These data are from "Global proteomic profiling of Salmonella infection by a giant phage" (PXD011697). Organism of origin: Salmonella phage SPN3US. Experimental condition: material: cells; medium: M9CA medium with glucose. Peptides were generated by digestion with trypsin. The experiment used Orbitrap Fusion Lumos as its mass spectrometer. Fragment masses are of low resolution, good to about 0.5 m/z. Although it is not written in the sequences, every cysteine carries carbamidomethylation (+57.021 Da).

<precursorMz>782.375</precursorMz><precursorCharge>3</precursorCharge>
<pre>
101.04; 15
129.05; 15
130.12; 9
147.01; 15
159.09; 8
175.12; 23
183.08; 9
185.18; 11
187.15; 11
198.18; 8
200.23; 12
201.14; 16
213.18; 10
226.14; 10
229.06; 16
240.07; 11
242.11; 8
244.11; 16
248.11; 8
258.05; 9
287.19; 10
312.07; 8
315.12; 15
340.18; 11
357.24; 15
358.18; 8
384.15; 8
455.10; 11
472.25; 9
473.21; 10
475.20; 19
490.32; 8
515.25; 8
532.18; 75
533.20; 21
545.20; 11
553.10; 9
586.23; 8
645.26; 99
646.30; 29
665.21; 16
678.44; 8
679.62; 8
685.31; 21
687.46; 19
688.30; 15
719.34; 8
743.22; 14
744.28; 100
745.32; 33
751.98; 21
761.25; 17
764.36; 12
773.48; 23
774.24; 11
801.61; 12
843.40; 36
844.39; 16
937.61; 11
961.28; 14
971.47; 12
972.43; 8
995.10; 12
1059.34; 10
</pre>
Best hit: LDQDGRPYNEGEQVVIGGNER (near certain, 99%)
Theoretical neutral mass: 2344.1044 Da
Cleavages seen: 12 of 20
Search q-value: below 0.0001
Neutral mass: 2344.103 Da
Order not fixed by the main ion series: L1-D2, G5-R6, P7-Y8, N9-E12, G18-E20
Peak annotations:
744.28 y7
645.26 y6
532.18 y5
843.40 y8
745.32 y7 isotope
646.30 y6 isotope
175.12 y1
533.20 y5 isotope
685.31 b6
751.98 b13++
475.20 y4
229.06 b2
844.39 y8 isotope
357.24 b3
764.36 b7-H2O
971.47 y9
801.61 b14++
995.10 y18++
937.61 y17++
455.10 b4-NH3
1059.34 b9 or y19++
473.21 b8++
472.25 b4
972.43 y9 isotope